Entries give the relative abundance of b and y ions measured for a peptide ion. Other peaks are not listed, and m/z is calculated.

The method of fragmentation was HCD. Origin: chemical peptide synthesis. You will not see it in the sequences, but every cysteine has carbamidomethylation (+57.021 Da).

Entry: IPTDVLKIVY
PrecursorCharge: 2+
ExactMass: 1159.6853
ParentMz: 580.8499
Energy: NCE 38
mz: [526.29,767.47,182.08,281.15,524.31,522.33,950.56,211.14,384.24,849.51,639.37,635.41,427.22,880.55,734.48,312.19]
intensity: [999,739,609,509,350,310,240,230,220,180,170,160,140,120,80,40]
annotation: ["b5","b7","y1","y2","y9(2+)","y4","y8","b2","b7(2+)","y7","b6","y5","b4","b8","y6","b3"]

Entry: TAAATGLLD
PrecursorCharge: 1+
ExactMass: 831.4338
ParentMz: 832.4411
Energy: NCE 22
mz: [586.32,699.40,518.28,473.24,589.32,416.21,660.36,315.17,244.13,247.13,417.23]
intensity: [999,839,310,200,170,160,150,60,30,30,30]
annotation: ["b7","b8","y5","b6","y6","b5","y7","b4","b3","y2","y4"]

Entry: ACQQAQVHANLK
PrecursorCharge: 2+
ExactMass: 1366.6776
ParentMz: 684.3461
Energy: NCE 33
mz: [880.50,232.08,582.34,445.28,681.40,809.46,1008.56,374.24,360.13,1136.62,648.83,147.11,488.19,559.23,260.20,923.42,568.81,994.45,786.36,1108.50,687.29,1221.58,504.78,440.75,554.75,405.24,611.29]
intensity: [999,979,969,599,509,490,490,380,370,360,330,320,270,240,210,160,140,100,90,90,70,70,50,30,30,20,20]
annotation: ["y8","b2","y5","y4","y6","y7","y9","y3","b3","y10","y11(2+)","y1","b4","b5","y2","b8","y10(2+)","b9","b7","b10","b6","b11","y9(2+)","y8(2+)","b10(2+)","y7(2+)","b11(2+)"]

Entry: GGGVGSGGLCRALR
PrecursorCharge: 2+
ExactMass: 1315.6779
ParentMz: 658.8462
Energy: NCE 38
mz: [175.12,172.07,359.24,523.78,601.82,1142.57,271.14,288.20,573.31,958.45,1046.55,115.05,451.75,495.27,630.34,328.16,989.53]
intensity: [999,360,280,160,160,160,120,120,120,120,120,80,80,80,80,40,40]
annotation: ["y1","b3","y3","y10(2+)","y12(2+)","b13","b4","y2","y11(2+)","b11","y10","b2","y8(2+)","y9(2+)","y13(2+)","b5","y9"]

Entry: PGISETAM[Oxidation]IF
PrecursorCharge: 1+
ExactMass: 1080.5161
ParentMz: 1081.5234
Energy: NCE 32
mz: [803.36,268.17,484.24,585.29,656.33,155.08,916.44,355.20,426.21]
intensity: [999,773,773,773,733,546,426,333,160]
annotation: ["b8","b3","b5","b6","b7","b2","b9","b4","y3"]

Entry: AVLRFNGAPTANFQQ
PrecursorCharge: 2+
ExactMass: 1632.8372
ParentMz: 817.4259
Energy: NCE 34
mz: [829.47,1212.65,147.08,758.43,1098.61,1027.57,275.14,1359.72,171.11,680.36,440.30,805.38,701.41,422.20,1487.78,587.37,415.24,514.29,536.25,744.39,1350.65,926.52]
intensity: [999,390,290,180,180,130,120,120,110,110,100,100,90,50,50,40,30,30,20,20,20,10]
annotation: ["b8","b12","y1","b7","b11","b10","y2","b13","b2","b13(2+)","b4","y7","b6","y3","b14","b5","b8(2+)","b10(2+)","y4","b14(2+)","y12","b9"]

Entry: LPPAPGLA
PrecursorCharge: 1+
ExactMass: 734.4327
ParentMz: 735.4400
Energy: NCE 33
mz: [622.36,357.21,379.23,211.14,308.20,525.30,533.31,646.39,203.14,260.16,428.25,476.29]
intensity: [999,709,350,270,190,130,80,80,40,30,30,20]
annotation: ["y7","y4","b4","b2","b3","y6","b6","b7","y2","y3","y5","b5"]

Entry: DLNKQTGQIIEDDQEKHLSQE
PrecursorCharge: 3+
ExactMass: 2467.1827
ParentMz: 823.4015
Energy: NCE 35
mz: [229.12,885.44,613.29,599.31,148.06,998.53,741.39,343.16,276.12,757.38,363.15,471.26,700.36,870.43,1357.59,371.20,1113.52,443.22,1228.54,792.38,476.24,499.77]
intensity: [999,912,887,599,524,524,475,412,375,350,312,300,300,300,287,225,212,175,175,125,100,100]
annotation: ["b2","b8","y5","b5","y1","b9","y6","b3","y2","b7","y3","b4","b6","y7","y11","y6(2+)","y9","b8(2+)","y10","y13(2+)","y4","b9(2+)"]

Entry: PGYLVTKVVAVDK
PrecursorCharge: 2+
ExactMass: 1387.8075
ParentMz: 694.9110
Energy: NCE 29
mz: [318.14,859.52,431.23,958.59,262.14,147.11,530.30,646.38,432.25,155.08,617.87,1071.68,531.31,758.48,1127.68,630.38,1028.61,361.21,957.58,631.34,759.44,858.51,1242.71,1291.76,536.34,621.86,479.80,514.81,1234.74,429.76,564.34]
intensity: [999,939,749,699,619,400,400,380,360,350,300,290,240,230,230,210,190,170,170,150,150,130,130,130,110,100,80,40,40,20,20]
annotation: ["b3","y8","b4","y9","y2","y1","b5","y12(2+)","y4","b2","y11(2+)","y10","y5","y7","b11","y6","b10","y3","b9","b6","b7","b8","b12","y12","y10(2+)","b12(2+)","y9(2+)","b10(2+)","y11","b8(2+)","b11(2+)"]

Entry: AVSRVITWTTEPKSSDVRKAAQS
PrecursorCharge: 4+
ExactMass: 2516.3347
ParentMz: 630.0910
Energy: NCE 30
mz: [380.23,879.95,637.35,106.05,727.45,752.39,802.92,1244.66,425.23,804.77,171.11,513.31,626.40,783.08,895.96,457.27,501.93,524.77,535.61,588.82,701.87,762.09,1014.57,234.11,364.23,597.64,778.93,816.11,946.48,1048.54,1115.62]
intensity: [999,340,270,110,100,90,70,60,50,50,30,30,30,30,30,20,20,20,20,20,20,20,20,10,10,10,10,10,10,10,10]
annotation: ["y7(2+)","b16(2+)","y12(2+)","y1","b7","y14(2+)","y15(2+)","b11","y12(3+)","b22(3+)","b2","b5","b6","y21(3+)","y16(2+)","b8(2+)","y14(3+)","y10(2+)","y15(3+)","y11(2+)","y13(2+)","b21(3+)","b9","y2","b7(2+)","y16(3+)","b14(2+)","y22(3+)","y17(2+)","y10","b10"]